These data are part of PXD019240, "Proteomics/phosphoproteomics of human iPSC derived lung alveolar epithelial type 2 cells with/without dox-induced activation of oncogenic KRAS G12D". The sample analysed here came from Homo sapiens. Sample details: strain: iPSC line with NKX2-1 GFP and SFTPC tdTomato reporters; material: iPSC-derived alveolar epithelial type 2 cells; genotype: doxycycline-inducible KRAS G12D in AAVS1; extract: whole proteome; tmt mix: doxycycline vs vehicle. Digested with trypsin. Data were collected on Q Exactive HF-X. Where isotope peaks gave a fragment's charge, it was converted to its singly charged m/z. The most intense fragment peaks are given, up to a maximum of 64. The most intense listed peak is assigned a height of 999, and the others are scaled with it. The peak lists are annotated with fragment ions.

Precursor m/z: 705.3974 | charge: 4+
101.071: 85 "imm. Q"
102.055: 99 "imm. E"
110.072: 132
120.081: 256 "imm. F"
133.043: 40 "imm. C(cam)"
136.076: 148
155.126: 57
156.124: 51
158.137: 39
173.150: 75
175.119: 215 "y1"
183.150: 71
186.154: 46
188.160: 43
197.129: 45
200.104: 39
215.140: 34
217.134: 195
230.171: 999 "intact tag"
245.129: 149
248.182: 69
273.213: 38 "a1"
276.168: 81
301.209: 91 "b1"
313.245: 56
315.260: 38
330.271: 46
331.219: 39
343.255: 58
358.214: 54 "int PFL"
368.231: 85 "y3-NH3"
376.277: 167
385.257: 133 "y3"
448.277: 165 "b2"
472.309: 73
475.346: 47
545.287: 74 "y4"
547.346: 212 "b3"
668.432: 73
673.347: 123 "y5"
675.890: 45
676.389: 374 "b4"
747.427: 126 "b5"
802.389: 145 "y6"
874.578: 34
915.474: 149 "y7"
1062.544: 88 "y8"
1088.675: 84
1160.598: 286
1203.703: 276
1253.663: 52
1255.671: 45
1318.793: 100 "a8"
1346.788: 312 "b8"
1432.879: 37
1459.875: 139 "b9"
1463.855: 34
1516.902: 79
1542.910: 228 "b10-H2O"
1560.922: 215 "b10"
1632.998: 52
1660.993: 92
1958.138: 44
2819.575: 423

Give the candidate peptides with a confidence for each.
* [+229.1629]-AFVEAQNK[+229.1629]ITVPFLEQC[+57.0215]PIR (almost certain)

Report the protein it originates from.
Prolyl endopeptidase (PREP, P48147), residues 41 to 60.

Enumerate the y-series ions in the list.
y1, y3, y4, y5, y6, y7 and y8.

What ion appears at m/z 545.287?
It is y4 at m/z 545.287: the last 4 residues (CPIR), charge 1+.